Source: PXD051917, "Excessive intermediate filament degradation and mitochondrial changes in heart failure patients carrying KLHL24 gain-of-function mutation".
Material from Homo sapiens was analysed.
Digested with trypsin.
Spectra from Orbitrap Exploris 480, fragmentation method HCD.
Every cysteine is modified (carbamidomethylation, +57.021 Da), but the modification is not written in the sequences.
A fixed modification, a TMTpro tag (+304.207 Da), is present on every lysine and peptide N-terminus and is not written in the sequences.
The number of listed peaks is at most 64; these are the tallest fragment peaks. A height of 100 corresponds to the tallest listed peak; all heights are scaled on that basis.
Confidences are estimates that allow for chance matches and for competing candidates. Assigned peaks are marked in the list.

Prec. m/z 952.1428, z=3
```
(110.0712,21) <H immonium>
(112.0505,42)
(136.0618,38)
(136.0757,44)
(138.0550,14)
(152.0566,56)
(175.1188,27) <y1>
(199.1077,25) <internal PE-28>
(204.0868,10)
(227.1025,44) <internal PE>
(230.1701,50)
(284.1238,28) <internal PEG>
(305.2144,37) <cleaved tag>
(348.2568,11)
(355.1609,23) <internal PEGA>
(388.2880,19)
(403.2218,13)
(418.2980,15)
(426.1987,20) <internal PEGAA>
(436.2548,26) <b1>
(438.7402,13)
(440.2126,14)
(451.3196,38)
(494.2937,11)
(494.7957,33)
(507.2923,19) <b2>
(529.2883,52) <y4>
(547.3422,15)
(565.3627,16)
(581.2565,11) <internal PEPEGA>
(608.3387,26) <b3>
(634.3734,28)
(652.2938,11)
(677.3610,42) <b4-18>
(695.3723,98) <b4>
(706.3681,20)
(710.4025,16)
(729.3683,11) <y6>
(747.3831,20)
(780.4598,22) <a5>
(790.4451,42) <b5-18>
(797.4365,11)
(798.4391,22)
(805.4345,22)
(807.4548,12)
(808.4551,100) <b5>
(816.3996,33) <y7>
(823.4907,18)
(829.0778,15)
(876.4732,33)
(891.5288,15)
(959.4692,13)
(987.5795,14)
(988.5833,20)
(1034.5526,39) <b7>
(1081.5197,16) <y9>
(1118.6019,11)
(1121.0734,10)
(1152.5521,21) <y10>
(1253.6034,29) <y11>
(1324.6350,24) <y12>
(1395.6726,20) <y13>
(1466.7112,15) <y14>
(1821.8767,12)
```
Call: MATSIPEPEGAAAATAQHSAEPWAR [almost certain, 99%]
Modifications: only the fixed ones
Precursor mass error: +0.9 ppm
Bond coverage: 16 of 24
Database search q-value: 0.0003
Species: Homo sapiens